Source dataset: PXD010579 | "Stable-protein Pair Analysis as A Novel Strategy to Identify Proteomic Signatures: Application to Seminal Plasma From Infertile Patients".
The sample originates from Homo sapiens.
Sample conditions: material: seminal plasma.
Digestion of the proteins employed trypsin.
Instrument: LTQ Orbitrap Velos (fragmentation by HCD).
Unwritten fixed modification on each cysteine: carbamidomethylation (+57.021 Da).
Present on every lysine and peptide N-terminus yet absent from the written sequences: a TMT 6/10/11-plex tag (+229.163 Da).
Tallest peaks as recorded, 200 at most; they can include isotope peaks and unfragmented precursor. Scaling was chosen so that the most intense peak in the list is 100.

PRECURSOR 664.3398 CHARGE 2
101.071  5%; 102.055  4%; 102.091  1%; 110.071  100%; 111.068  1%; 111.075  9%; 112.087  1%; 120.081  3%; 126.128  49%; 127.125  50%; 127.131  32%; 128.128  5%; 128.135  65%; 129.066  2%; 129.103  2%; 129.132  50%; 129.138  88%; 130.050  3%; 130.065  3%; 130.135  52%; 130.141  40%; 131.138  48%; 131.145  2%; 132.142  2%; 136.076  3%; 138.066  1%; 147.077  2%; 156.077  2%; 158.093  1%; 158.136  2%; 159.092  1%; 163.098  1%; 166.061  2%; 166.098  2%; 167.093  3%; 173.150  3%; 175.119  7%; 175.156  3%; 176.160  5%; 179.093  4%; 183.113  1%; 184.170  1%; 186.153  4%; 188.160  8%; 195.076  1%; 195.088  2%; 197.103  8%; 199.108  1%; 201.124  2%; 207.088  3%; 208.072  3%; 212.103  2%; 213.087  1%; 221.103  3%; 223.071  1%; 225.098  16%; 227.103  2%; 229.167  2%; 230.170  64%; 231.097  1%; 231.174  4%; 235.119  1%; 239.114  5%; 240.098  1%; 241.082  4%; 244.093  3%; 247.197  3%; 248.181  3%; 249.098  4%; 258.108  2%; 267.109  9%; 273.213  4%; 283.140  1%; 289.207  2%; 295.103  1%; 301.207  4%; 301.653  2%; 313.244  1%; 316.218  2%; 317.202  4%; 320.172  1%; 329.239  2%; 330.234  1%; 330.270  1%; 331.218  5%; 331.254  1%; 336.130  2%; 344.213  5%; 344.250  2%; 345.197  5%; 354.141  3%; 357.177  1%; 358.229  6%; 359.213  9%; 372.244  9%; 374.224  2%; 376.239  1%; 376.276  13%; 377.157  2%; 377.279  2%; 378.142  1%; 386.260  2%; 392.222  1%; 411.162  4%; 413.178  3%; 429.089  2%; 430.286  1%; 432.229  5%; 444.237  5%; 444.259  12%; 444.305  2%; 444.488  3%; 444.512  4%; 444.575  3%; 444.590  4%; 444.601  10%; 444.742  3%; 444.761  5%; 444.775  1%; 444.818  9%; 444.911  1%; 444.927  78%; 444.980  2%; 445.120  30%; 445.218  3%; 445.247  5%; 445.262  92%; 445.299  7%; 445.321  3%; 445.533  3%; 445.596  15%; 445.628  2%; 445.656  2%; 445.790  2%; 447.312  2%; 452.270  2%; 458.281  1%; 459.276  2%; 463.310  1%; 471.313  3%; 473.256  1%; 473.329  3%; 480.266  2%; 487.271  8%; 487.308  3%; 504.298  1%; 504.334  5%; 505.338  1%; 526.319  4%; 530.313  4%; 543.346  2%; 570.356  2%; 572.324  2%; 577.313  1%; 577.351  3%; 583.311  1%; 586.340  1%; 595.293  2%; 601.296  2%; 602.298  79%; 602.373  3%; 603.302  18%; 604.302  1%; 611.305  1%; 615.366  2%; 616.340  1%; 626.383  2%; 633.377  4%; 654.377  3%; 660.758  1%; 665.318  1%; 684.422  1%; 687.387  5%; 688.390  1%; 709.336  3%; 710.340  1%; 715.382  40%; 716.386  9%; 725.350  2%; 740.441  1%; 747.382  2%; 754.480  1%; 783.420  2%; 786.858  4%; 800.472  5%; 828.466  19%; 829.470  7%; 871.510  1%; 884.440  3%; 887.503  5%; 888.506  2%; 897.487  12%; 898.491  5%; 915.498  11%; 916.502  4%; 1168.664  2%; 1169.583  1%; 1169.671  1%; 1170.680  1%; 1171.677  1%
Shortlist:
#1 EQDLLSHEQ - good
Modified residues: only the fixed ones
Molecular formula: C53[13C]4H91N14[15N]O21
Theoretical neutral mass: 1326.6618 Da
Precursor error: +2.4 ppm
Backbone bonds with an ion: 7 of 8
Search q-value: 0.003
Source protein: Semenogelin-1 (SEMG1, P04279)
Species: Homo sapiens
Peptide ends: one end was not made by the enzyme
Order not shown by the fragments: H7-E8
Matched peaks: y1 147.077, y3 413.178, b1 359.213, b2 487.271, b3 602.298, b4 715.382, b5 828.466, b6 915.498, y1-H2O 129.066, y2-H2O 258.108, b6-H2O 897.487, a1 331.218, a2 459.276, a4 687.387, a5 800.472, a6 887.503, internal SHE-H2O 336.130, internal SHE 354.141, internal QDL 357.177, immonium Q 101.071, immonium E 102.055, immonium H 110.071, tag ion 230.170, tag reporter 126.128, tag reporter 127.125, tag reporter 127.131, tag reporter 128.128, tag reporter 128.135, tag reporter 129.132, tag reporter 129.138, tag reporter 130.135, tag reporter 130.141, tag reporter 131.138, tag reporter 131.145, immonium H isotope 111.075, tag reporter isotope 132.142, tag ion isotope 231.174, b3 isotope 603.302, b3 2nd isotope 604.302, a4 isotope 688.390, b4 isotope 716.386, b5 isotope 829.470, a6 isotope 888.506, b6-H2O isotope 898.491, b6 isotope 916.502